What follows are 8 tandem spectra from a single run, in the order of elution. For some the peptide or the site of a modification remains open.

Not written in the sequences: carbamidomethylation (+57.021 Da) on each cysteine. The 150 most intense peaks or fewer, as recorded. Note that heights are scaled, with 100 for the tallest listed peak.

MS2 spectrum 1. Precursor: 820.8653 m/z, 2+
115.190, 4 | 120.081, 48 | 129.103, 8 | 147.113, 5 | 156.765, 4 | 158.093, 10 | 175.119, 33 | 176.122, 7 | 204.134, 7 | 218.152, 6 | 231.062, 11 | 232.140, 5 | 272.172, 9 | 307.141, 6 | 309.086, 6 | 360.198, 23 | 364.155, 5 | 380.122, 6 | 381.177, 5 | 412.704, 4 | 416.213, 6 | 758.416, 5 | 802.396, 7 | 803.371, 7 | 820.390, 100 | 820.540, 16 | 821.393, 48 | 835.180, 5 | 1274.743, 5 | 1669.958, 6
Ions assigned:
| m/z | ion |
|---|---|
| 120.081 | immonium F |
| 158.093 | y1-NH3 |
| 175.119 | y1 |
| 176.122 | y1 iso1 |
| 231.062 | b2 |
| 232.140 | y2 |
| 360.198 | y3 |
| 758.416 | y7 |
Candidates: {"DDFSSENSIAVDQGR selected as M+1": 0.65}

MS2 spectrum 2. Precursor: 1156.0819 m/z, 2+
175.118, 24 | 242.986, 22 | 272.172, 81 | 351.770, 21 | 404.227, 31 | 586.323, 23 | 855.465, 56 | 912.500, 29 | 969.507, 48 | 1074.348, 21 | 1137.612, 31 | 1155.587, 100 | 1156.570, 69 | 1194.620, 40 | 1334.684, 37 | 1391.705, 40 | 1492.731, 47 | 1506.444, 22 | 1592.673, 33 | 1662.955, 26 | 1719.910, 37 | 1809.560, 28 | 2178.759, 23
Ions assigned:
| m/z | ion |
|---|---|
| 175.118 | y1 |
| 404.227 | y4 |
| 586.323 | y6-H2O |
| 855.465 | y9 |
| 912.500 | y10 |
| 969.507 | y11 |
| 1137.612 | y13 |
| 1194.620 | y14 |
| 1334.684 | y16-CH4SO |
| 1391.705 | y17-CH4SO |
Candidates: {"SVGGGGLGGITGGM[+15.9949]GPAGGPPGTVATGR": 0.90}
Calculated monoisotopic mass: 2310.1386 Da | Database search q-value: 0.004

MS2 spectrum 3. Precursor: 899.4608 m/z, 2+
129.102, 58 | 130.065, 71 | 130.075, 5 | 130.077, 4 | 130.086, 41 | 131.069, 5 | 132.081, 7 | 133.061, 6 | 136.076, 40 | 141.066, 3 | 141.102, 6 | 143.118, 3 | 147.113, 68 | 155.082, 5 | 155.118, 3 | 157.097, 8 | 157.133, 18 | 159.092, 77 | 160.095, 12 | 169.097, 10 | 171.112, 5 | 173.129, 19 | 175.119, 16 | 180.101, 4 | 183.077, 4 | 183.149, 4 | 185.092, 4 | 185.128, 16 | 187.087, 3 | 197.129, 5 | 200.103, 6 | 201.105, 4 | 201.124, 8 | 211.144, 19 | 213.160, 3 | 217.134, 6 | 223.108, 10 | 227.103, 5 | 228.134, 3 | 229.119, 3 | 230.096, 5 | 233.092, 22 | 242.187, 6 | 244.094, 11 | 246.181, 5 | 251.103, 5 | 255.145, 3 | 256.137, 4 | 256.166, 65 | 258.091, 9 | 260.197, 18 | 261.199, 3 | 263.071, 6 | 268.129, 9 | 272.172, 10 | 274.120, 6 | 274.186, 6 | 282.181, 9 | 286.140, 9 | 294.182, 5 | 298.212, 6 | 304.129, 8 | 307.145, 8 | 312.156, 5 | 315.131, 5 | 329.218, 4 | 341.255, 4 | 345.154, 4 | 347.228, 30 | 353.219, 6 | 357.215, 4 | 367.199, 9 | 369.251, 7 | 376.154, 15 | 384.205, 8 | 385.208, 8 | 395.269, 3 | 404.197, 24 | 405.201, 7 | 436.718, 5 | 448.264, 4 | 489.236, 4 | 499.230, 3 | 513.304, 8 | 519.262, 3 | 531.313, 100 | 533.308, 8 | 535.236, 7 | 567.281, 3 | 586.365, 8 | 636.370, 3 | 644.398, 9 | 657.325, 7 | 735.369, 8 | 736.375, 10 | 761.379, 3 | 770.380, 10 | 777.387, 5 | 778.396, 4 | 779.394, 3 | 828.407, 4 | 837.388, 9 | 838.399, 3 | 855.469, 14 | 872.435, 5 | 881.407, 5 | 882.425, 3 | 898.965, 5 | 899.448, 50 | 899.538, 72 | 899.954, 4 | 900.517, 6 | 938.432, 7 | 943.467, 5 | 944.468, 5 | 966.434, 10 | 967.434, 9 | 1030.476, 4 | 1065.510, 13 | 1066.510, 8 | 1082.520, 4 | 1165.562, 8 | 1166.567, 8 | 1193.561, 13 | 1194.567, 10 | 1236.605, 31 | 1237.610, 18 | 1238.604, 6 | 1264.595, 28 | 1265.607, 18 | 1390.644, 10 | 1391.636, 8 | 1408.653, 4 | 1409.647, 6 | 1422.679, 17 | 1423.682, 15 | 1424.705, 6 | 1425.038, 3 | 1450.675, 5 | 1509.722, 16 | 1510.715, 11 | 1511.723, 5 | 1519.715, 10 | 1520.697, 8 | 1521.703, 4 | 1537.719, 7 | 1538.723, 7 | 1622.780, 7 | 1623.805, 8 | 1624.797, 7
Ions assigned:
| m/z | ion |
|---|---|
| 129.102 | y1-H2O |
| 130.086 | y1-NH3 |
| 136.076 | immonium Y |
| 147.113 | y1 |
| 159.092 | immonium W |
| 160.095 | immonium W iso1 |
| 223.108 | a2 |
| 233.092 | b2-H2O |
| 242.187 | y2-H2O |
| 251.103 | b2 |
| 260.197 | y2 |
| 261.199 | y2 iso1 |
| 304.129 | b3-H2O |
| 329.218 | y3-H2O |
| 345.154 | int. AWS |
| 347.228 | y3 |
| 533.308 | y4 |
| 837.388 | b7 |
| 938.432 | a8 |
| 966.434 | b8 |
| 967.434 | b8 iso1 |
| 1065.510 | b9 |
| 1066.510 | b9 iso1 |
| 1165.562 | a10 |
| 1166.567 | a10 iso1 |
| 1193.561 | b10 |
| 1194.567 | b10 iso1 |
| 1236.605 | a11 |
| 1237.610 | a11 iso1 |
| 1238.604 | a11 iso2 |
| 1264.595 | b11 |
| 1265.607 | b11 iso1 |
| 1422.679 | a12 |
| 1423.682 | a12 iso1 |
| 1450.675 | b12 |
| 1509.722 | a13 |
| 1510.715 | a13 iso1 |
| 1511.723 | a13 iso2 |
| 1537.719 | b13 |
| 1538.723 | b13 iso1 |
Candidates: {"YSAPFRDEVQAWSIK selected as M+1": 0.99}
Calculated monoisotopic mass: 1795.8893 Da | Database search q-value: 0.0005

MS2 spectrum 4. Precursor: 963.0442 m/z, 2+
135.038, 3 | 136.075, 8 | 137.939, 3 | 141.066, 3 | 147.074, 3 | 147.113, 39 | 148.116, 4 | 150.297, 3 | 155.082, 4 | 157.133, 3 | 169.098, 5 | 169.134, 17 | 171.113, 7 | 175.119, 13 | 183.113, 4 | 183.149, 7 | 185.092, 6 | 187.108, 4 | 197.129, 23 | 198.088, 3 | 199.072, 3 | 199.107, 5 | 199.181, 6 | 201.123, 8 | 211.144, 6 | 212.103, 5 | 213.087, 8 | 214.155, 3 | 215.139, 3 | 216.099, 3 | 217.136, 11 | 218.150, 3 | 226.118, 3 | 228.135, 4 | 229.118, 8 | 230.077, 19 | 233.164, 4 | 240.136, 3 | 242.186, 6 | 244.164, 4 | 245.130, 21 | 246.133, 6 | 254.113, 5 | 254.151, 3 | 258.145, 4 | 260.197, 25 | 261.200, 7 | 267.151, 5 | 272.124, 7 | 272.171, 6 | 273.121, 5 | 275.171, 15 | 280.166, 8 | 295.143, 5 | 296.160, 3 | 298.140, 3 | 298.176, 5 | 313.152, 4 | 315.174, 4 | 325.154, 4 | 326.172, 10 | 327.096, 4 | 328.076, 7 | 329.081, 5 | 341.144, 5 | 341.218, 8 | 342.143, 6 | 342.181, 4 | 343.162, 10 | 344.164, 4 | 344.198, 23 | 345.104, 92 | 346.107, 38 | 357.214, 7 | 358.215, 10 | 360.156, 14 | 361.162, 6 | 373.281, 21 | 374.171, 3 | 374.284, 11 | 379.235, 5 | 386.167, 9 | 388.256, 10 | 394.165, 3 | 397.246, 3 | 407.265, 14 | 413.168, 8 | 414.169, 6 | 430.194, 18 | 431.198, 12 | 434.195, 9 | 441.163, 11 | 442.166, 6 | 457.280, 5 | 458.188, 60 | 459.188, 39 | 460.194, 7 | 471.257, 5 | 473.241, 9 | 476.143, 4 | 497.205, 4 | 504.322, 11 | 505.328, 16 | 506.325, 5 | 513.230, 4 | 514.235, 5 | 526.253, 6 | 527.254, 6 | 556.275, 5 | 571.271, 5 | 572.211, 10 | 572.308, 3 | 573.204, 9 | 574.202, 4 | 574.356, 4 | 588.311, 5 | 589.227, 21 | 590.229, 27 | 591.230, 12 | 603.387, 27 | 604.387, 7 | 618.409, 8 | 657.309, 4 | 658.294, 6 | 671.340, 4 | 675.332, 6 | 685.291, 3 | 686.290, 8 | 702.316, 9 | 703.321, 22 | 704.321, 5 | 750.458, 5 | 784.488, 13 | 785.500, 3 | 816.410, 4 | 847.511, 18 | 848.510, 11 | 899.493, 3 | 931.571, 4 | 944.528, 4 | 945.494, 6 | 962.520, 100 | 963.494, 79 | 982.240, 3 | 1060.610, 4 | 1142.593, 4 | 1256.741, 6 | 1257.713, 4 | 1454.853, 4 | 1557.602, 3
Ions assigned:
| m/z | ion |
|---|---|
| 147.113 | y1 |
| 148.116 | y1 iso1 |
| 201.123 | y2-NH3 |
| 218.150 | y2 |
| 242.186 | b2 |
| 258.145 | y3-NH3 |
| 275.171 | y3 |
| 357.214 | b3 |
| 388.256 | y4 |
| 457.280 | y9-H2O^2 |
| 471.257 | b4 |
| 574.356 | y6 |
| 784.488 | y8 |
| 931.571 | y9 |
| 1060.610 | y10 |
| 1256.741 | y12 |
Candidates: {"IKDNPTPVEFPISVIGAK": 0.90}
Calculated monoisotopic mass: 1924.0670 Da | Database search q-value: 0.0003

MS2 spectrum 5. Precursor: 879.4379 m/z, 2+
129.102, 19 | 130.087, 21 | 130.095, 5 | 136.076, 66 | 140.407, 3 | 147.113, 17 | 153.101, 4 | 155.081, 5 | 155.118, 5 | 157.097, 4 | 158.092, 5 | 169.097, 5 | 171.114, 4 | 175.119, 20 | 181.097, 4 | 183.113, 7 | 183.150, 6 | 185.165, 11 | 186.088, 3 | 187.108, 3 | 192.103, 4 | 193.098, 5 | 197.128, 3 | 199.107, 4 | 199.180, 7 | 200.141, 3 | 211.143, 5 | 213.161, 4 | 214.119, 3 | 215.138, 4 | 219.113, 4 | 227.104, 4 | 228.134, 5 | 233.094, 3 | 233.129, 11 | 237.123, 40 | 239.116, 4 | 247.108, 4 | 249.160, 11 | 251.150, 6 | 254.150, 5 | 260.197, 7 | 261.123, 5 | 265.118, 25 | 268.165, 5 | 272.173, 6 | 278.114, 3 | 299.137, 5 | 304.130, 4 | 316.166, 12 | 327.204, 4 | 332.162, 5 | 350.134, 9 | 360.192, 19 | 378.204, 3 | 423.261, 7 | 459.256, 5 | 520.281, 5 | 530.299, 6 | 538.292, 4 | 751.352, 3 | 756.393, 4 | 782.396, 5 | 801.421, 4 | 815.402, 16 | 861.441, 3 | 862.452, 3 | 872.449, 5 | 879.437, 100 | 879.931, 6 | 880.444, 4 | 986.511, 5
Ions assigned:
| m/z | ion |
|---|---|
| 129.102 | y1-H2O |
| 130.087 | y1-NH3 |
| 136.076 | immonium Y |
| 147.113 | y1 |
| 157.097 | int. GV |
| 158.092 | int. AN-CO |
| 171.114 | int. IG |
| 186.088 | int. AN |
| 214.119 | int. GGV |
| 228.134 | int. IGG |
| 237.123 | a2 |
| 247.108 | b2-H2O |
| 260.197 | y2 |
| 265.118 | b2 |
| 278.114 | int. NY |
| 327.204 | int. IGGV |
| 350.134 | int. YAD |
| 360.192 | b3-H2O |
| 378.204 | b3 |
| 423.261 | y3 |
| 520.281 | y4-H2O |
| 530.299 | b5-H2O |
| 538.292 | y4 |
| 801.421 | b8 |
| 872.449 | b9 |
| 879.437 | precursor^2 |
| 879.931 | precursor^2 iso1 |
| 986.511 | b10 |
Candidates: {"TYLIGGVD[-18.0106]ANYADYIK": 0.50, "TYLIGGVDANYAD[-18.0106]YIK": 0.25}

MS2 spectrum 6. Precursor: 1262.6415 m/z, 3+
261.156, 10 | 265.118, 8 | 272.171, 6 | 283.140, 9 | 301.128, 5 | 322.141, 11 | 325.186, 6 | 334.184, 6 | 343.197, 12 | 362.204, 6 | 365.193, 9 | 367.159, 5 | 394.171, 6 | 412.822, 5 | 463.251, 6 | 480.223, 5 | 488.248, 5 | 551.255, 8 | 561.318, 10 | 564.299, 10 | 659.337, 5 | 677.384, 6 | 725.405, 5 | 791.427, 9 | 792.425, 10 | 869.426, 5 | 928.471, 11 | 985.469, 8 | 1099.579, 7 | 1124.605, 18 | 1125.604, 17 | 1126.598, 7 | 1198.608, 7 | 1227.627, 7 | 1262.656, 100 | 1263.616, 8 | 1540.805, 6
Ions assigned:
| m/z | ion |
|---|---|
| 261.156 | y2 |
| 265.118 | int. TY |
| 283.140 | int. PNA |
| 301.128 | int. HY |
| 322.141 | int. TYG |
| 325.186 | b3-H2O |
| 343.197 | b3 |
| 362.204 | y3 |
| 365.193 | int. NIH |
| 463.251 | y4 |
| 480.223 | int. DNIH |
| 488.248 | b4-H2O |
| 561.318 | int. PVHNL |
| 564.299 | y5 |
| 659.337 | b6-NH3 |
| 677.384 | y6 |
| 791.427 | y7 |
| 792.425 | y7 iso1 |
| 1124.605 | y10 |
| 1125.604 | y10 iso1 |
| 1126.598 | y10 iso2 |
Candidates: {"LQTYGLADNIHYTIGPNAATEASWAPVHNLTTTNK selected as M+3": 0.75, "LQTYGLADN[+0.9840]IHYTIGPNAATEASWAPVHNLTTTNK selected as M+2": 0.05, "LQTYGLADNIHYTIGPN[+0.9840]AATEASWAPVHNLTTTNK selected as M+2": 0.05}

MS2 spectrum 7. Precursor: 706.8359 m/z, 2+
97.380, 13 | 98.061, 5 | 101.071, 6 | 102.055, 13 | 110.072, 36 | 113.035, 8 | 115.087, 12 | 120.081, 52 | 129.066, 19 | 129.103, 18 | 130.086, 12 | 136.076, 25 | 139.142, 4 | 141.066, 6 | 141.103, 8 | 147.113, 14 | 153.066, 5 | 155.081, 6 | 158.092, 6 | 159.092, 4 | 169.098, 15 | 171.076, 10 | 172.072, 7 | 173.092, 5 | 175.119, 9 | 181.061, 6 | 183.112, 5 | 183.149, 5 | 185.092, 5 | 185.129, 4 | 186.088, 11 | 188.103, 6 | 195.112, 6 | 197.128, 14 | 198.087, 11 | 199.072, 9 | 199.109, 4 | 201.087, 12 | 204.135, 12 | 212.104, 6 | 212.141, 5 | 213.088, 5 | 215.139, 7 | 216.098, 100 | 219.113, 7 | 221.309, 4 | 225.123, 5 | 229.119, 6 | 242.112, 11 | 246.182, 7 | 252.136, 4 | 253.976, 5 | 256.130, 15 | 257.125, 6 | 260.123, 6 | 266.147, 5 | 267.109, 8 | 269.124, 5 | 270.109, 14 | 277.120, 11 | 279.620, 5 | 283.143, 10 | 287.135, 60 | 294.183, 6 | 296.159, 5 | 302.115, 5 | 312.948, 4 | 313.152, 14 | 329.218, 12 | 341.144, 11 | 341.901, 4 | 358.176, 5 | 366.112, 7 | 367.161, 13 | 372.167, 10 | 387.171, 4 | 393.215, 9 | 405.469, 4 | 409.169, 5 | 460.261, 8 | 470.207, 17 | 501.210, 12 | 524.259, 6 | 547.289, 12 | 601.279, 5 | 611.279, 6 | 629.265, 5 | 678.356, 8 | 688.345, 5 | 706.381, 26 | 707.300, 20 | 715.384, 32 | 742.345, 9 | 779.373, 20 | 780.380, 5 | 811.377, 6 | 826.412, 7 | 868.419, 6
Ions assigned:
| m/z | ion |
|---|---|
| 102.055 | immonium E |
| 120.081 | immonium F |
| 129.103 | y1-H2O |
| 130.086 | y1-NH3 |
| 147.113 | y1 |
| 188.103 | a2 |
| 198.087 | b2-H2O |
| 199.072 | b2-NH3 |
| 216.098 | b2 |
| 246.182 | y2 |
| 256.130 | int. PAS |
| 257.125 | int. NAA |
| 269.124 | b3-H2O |
| 270.109 | b3-NH3 |
| 287.135 | b3 |
| 329.218 | y3-CH4SO |
| 341.144 | b4-NH3 |
| 358.176 | b4 |
| 366.112 | int. SMM[+15.9949] |
| 387.171 | int. PASM |
| 393.215 | y3 |
| 460.261 | y4-CH4SO |
| 524.259 | y4 |
| 547.289 | y5-CH4SO |
| 611.279 | y5 |
| 715.384 | y7-CH4SO |
| 779.373 | y7 |
| 780.380 | y7 iso1 |
Candidates: {"TNAAFEPASMM[+15.9949]VK": 0.85, "TNAAFEPASM[+15.9949]MVK": 0.15}
Calculated monoisotopic mass: 1411.6476 Da | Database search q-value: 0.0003

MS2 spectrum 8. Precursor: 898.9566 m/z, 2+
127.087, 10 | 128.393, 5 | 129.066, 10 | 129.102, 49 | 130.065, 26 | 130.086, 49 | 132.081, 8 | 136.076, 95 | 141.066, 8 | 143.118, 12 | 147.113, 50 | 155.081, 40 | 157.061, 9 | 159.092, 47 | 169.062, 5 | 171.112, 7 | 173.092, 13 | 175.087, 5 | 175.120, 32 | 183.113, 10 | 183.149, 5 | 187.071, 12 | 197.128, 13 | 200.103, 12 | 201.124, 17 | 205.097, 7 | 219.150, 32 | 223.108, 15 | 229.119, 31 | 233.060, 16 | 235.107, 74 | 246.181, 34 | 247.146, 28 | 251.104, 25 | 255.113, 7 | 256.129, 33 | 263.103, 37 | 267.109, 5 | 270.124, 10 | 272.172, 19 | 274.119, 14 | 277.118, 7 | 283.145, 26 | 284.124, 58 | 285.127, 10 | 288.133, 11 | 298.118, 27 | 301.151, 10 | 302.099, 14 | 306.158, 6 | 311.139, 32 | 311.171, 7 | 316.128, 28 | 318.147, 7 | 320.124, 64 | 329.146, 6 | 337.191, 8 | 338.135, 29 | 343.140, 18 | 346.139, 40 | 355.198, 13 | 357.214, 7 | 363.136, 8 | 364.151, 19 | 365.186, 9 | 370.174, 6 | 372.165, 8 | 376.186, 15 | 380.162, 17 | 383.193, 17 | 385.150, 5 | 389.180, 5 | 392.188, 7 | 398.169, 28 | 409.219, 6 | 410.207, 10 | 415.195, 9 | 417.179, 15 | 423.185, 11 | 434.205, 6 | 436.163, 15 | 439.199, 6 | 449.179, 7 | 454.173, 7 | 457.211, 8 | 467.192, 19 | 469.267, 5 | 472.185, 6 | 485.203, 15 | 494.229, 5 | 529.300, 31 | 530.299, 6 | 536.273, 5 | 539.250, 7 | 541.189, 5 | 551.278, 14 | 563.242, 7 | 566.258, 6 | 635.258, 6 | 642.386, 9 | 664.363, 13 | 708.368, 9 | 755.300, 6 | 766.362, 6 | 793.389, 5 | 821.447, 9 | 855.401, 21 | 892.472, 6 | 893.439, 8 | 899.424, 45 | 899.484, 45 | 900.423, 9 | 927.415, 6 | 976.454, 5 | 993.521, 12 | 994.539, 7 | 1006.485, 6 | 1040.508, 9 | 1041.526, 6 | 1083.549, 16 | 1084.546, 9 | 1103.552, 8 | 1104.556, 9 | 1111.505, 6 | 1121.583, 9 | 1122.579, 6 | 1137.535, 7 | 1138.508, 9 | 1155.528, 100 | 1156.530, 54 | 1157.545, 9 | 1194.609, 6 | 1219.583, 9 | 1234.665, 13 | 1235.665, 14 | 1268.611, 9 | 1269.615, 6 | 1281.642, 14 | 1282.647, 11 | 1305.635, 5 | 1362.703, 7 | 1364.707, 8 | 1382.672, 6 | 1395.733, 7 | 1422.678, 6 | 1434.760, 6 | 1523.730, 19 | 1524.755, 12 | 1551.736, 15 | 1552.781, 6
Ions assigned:
| m/z | ion |
|---|---|
| 129.102 | y1-H2O |
| 130.086 | y1-NH3 |
| 147.113 | y1 |
| 235.107 | a2 |
| 246.181 | y2 |
| 263.103 | b2 |
| 284.124 | int. PGE |
| 285.127 | int. PGE iso1 |
| 301.151 | int. TAQ |
| 346.139 | b3-H2O |
| 357.214 | y3-H2O |
| 364.151 | b3 |
| 383.193 | int. PGEV |
| 417.179 | b4-H2O |
| 529.300 | y5 |
| 563.242 | b5 |
| 642.386 | y6 |
| 892.472 | y8 |
| 993.521 | y9 |
| 1104.556 | y10-NH3 |
| 1121.583 | y10 |
| 1122.579 | y10 iso1 |
| 1138.508 | b10-NH3 |
| 1155.528 | b10 |
| 1156.530 | b10 iso1 |
| 1234.665 | y11 |
| 1235.665 | y11 iso1 |
| 1268.611 | b11 |
| 1269.615 | b11 iso1 |
| 1422.678 | b13 |
| 1523.730 | a14 |
| 1551.736 | b14 |
Candidates: {"DFTAQIQTLDIPGEVK and a sodium ion in place of a proton (+21.982 Da), position not fixed by the fragments": 0.90}

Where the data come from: Sample from Chlamydomonas reinhardtii. Sample details: strain: M32; genotype: wild type; material: isolated cilia. The protease used was trypsin. Acquisition details: instrument Q Exactive HF, fragmentation HCD.